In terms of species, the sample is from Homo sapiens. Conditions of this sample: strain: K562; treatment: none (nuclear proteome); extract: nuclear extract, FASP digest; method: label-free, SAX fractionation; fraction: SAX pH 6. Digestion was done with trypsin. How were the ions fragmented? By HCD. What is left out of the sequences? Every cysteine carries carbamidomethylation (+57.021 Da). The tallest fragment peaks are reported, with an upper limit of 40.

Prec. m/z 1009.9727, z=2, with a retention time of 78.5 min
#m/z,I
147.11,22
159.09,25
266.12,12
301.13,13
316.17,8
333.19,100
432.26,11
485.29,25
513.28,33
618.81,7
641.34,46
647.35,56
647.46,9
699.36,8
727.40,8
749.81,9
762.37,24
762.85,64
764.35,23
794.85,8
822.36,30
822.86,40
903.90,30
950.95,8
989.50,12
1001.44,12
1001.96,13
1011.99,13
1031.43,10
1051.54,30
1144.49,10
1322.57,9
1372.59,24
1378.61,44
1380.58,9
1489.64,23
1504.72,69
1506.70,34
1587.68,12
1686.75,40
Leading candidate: LVYHQGGCDNIDSGAVWK (confidence 99%)
Theoretical neutral mass: 2017.9316 Da
Error: -0.4 ppm
Protein: AT-rich interactive domain-containing protein 4A (ARID4A, P29374)
Protein positions: 349-366
Protein's organism: Homo sapiens
Precursor neutral mass: 2017.931 Da
Order not fixed by the main ion series: L1-V2, G6-D9, S13-A15
Labelled peaks:
* 147.11 = y1
* 333.19 = y2
* 432.26 = y3
* 647.35 = y6
* 762.37 = y7
* 989.50 = y9
* 1378.61 = y13
* 822.36 = y15^2
* 903.90 = y16^2
* 513.28 = b4
* 641.34 = b5
* 1144.49 = b10
* 1372.59 = b12
* 1587.68 = b15
* 1686.75 = b16
* 316.17 = y2-NH3
* 485.29 = y4-H2O
* 1489.64 = y14-NH3
* 749.81 = b14-H2O^2
* 266.12 = int(HQ)
* 301.13 = int(YH)
* 159.09 = immonium W
* 822.86 = y15^2 iso1